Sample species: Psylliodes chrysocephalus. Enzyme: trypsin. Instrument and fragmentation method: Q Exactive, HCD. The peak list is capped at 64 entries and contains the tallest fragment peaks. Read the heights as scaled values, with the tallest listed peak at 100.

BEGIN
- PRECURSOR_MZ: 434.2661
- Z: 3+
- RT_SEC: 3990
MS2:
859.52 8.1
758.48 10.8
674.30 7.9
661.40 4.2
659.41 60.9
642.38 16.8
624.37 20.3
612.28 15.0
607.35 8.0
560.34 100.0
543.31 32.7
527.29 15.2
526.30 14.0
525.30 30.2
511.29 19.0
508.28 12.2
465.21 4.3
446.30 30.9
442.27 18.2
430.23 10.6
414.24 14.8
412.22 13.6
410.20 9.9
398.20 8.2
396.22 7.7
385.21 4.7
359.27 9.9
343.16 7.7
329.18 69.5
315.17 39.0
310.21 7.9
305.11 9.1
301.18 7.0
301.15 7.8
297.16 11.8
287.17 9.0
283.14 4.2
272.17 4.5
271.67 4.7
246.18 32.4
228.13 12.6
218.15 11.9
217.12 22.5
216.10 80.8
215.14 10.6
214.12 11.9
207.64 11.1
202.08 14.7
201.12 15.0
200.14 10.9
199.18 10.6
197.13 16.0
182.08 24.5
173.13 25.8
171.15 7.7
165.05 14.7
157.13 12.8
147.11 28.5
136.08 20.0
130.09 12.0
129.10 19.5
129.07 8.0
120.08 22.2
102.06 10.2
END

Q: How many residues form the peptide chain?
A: Number of residues: 12.

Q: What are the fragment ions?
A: 147.11: y1; 246.18: y2; 359.27: y3; 446.30: y4; 560.34: y5; 659.41: y6; 758.48: y7; 859.52: y8; 216.10: b2; 329.18: b3; 442.27: b4; 543.31: b5; 642.38: b6; 129.10: y1-H2O; 130.09: y1-NH3; 215.14: y4-NH3^2+; 271.67: y5-H2O^2+; 525.30: b5-H2O; 624.37: b6-H2O; 301.18: a3; 173.13: internal TV-CO; 200.14: internal NI-CO; 201.12: internal TV; 202.08: internal NS; 214.12: internal VN; 228.13: internal NI; 283.14: internal VNS-H2O; 297.16: internal NSL-H2O; 301.15: internal VNS; 315.17: internal NSL; 414.24: internal TVVN

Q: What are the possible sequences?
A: TNIITVVNSLVK, 99%